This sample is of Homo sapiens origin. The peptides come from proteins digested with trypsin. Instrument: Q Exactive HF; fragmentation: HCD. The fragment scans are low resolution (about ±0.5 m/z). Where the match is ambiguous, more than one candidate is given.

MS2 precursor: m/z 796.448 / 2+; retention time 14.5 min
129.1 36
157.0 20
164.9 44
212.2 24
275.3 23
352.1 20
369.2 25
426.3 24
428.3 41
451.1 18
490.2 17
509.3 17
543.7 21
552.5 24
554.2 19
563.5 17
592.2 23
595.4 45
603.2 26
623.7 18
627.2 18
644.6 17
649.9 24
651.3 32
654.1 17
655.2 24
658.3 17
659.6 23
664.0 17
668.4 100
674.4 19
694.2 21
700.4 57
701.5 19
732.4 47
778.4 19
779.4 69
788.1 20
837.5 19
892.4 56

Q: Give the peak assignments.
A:
* 275.3 = y2 +KK
* 603.2 = y5 +NVD
* 700.4 = y6 +P
* 837.5 = y7 +H
* 732.4 = y13²⁺
* 892.4 = b8
* 552.5 = b10²⁺ +PN
* 129.1 = y1-H2O
* 509.3 = b5-NH3
* 654.1 = b6 or y11²⁺
* 701.5 = y6 iso1

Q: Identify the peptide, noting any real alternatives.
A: KGVQLQTHPNVDKK
Estimated confidence: 0.99

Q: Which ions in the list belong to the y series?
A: y2, y5, y6, y7 and y13.